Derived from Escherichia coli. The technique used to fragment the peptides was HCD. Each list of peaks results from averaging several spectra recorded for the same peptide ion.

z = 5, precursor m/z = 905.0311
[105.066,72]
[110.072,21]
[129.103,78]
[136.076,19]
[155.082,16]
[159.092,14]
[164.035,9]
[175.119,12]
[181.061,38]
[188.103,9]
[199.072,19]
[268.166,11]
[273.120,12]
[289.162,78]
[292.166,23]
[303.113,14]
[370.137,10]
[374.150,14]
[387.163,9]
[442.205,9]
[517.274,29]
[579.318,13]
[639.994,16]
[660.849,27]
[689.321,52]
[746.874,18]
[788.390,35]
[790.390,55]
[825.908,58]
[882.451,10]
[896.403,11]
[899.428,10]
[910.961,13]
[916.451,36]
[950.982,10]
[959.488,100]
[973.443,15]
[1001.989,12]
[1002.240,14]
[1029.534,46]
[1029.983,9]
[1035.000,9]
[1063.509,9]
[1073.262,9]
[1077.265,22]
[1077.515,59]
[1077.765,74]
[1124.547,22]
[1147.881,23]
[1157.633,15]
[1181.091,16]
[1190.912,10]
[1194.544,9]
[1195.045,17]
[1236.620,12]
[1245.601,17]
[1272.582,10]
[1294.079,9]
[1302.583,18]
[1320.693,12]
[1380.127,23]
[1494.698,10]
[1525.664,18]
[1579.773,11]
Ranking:
  SQGNMAVTYKPLSDSEWHELGASDPGLASGDYKLQVGDLDNR: secure, 99%
Modifications: none | Molecular formula: C194H298N54O69S | Calculated monoisotopic mass: 4520.1190 Da | Bonds covered: 19 of 41 | Order taken from the database: S1-G3, M5-K10, P11-H18, G21-D24, A28-D31, G37-D38, L39-D40
Assignments: 959.488 [y18++], 289.162 [y2], 825.908 [y15++], 689.321 [y6], 1029.534 [y9], 916.451 [y8], 788.390 [y7], 517.274 [y4], 660.849 [y11++], 292.166 [internal YK], 1147.881 [y32+++], 1124.547 [y22++], 110.072 [imm(H)], 136.076 [imm(Y)], 199.072 [b2-NH3], 1302.583 [b24++], 1245.601 [y24++], 639.994 [y18+++], 155.082 [internal PG], 1181.091 [y23++], 1157.633 [y10], 303.113 [internal GNM], 159.092 [imm(W)], 374.150 [internal GNMA], 910.961 [y17++], 579.318 [y10++], 273.120 [b3], 1320.693 [y11], 175.119 [y1], 268.166 [internal PGL], 899.428 [y8-NH3], 950.982 [y18-NH3++], 882.451 [y16++], 370.137 [b4-NH3], 188.103 [a2], 1294.079 [b24-NH3++], 387.163 [b4]